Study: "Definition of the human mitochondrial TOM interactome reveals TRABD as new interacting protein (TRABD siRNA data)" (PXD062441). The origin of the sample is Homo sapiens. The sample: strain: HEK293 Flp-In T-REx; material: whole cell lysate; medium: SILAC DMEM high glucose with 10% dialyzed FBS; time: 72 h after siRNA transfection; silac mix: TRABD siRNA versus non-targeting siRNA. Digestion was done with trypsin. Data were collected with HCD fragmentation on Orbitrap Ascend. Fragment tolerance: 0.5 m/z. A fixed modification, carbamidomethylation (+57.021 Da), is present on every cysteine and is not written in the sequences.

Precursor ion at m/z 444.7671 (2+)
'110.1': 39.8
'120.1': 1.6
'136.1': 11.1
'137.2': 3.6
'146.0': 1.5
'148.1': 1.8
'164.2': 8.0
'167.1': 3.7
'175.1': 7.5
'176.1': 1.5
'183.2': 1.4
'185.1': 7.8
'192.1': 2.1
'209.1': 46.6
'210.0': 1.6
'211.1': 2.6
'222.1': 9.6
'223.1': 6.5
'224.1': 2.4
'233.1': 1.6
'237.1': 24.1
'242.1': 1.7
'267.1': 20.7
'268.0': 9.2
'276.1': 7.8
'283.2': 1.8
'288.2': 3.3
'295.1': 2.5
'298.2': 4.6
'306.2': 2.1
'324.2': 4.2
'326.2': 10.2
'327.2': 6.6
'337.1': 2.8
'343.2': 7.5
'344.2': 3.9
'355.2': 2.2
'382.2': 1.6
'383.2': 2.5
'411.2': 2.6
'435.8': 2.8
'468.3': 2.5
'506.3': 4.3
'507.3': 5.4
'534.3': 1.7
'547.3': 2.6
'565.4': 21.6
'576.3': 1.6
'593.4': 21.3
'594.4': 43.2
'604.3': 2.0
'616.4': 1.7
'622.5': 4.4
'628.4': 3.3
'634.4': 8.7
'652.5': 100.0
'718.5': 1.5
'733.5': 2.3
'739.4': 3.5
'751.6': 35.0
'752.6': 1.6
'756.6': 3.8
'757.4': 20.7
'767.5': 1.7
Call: HVSPLIGR[Label:13C(6)15N(4)], 0.99
PTMs: a heavy SILAC label on R8 | Molecular formula: C33[13C]6H67N9[15N]4O10 | Calculated monoisotopic mass: 887.5217 Da | Intensity explained: 47% | From protein: Sideroflexin-1 (SFXN1, Q9H9B4) | Protein positions: 171-178 | Observed mass: 887.520 Da | Order taken from the database: none
Ions assigned:
167.1: y1-H2O
185.1: y1
209.1: a2
237.1: b2
242.1: y2
306.2: b3-H2O
324.2: b3
355.2: y3
435.8: precursor-H2O^2
468.3: y4
534.3: b5
547.3: y5-H2O
565.4: y5
634.4: y6-H2O
652.5: y6
733.5: y7-H2O
751.6: y7
752.6: y7 13C